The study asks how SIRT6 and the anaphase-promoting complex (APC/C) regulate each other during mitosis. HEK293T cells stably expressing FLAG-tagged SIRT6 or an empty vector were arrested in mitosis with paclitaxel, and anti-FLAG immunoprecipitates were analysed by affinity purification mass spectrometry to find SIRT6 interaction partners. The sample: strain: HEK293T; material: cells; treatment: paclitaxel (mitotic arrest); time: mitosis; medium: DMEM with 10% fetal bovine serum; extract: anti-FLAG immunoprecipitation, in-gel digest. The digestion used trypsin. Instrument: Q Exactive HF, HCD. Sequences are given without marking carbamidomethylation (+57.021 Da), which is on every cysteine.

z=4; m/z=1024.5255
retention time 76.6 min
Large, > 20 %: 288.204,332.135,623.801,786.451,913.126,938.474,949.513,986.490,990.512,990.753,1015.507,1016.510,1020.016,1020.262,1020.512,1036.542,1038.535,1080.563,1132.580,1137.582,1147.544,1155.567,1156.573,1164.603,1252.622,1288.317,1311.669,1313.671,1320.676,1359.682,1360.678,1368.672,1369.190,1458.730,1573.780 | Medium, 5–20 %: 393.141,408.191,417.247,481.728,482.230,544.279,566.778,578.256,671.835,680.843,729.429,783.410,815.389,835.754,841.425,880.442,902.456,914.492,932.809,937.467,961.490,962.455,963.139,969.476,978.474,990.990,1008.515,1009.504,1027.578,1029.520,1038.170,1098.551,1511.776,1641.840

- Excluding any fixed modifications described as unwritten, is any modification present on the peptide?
  No, there is none to report.

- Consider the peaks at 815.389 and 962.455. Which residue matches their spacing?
  The separation is 147.066, consistent with phenylalanine (F) at residue mass 147.068.

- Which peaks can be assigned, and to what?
  - y2, 288.204
- b3-H2O, 332.135
- b7 2+, 408.191
- y3, 417.247
- b8 2+, 481.728
- b10 2+, 566.778
- int. PHEVD, 578.256
- b11 2+, 623.801
- b12-NH3 2+, 671.835
- y6, 729.429
- y7, 786.451
- b7, 815.389
- b22 3+, 841.425
- y22 3+, 880.442
- b16-H2O 2+, 902.456
- y8, 949.513
- b8, 962.455
- prec-H2O 4+, 1020.016
- prec-NH3 4+, 1020.262
- b26 3+, 1020.512
- y9, 1036.542
- y19 2+, 1137.582
- y10, 1164.603
- b22-H2O 2+, 1252.622
- y11, 1311.669
- b12, 1359.682
- b12 M+1, 1360.678
- y23 2+, 1368.672
- y12, 1458.730
- y13, 1573.780

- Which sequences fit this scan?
  HPDSHQLFIGNLPHEVDKSELKDFFQSYGNVVELR 90%

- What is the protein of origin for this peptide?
  Ras GTPase-activating protein-binding protein 1 (G3BP1, Q13283), residues 336 to 370.

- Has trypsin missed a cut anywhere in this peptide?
  The number of missed sites is 2: after K18 and K22.

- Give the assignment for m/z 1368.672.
  The annotation at m/z 1368.672 is y23 2+, which stands for the last 23 residues (PHEVDKSELKDFFQSYGNVVELR), charge 2+.

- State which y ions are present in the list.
  y2, y3, y6, y7, y8, y9, y10, y11, y12, y13, y19, y22 and y23.